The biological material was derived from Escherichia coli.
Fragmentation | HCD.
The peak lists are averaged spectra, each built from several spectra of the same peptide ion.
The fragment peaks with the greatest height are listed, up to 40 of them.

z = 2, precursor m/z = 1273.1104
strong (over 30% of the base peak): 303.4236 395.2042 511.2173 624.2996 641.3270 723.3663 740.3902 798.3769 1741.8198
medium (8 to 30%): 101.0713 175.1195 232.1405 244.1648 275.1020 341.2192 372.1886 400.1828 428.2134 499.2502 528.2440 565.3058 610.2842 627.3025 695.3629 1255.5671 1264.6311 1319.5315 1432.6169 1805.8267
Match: VLQADNVPYILAEM[Oxidation]M[Oxidation]MEGLYGR
Estimated confidence: long shot
Also possible: VLQADNVPYILAEM[Oxidation]MM[Oxidation]EGLYGR [long shot]; VLQADNVPYILAEMM[Oxidation]M[Oxidation]EGLYGR [long shot]
Annotated peaks for the first candidate: 175.12 y1 | 232.14 y2 | 395.20 y3 | 565.31 y5 | 1319.53 y11 | 1432.62 y12 | 1805.83 y15 | 341.22 b3 | 641.33 b6 | 740.39 b7 | 1741.82 y15-CH4SO | 624.30 b6-NH3 | 723.37 b7-NH3 | 400.18 int ADNV | 428.21 int LQAD | 101.07 imm(Q)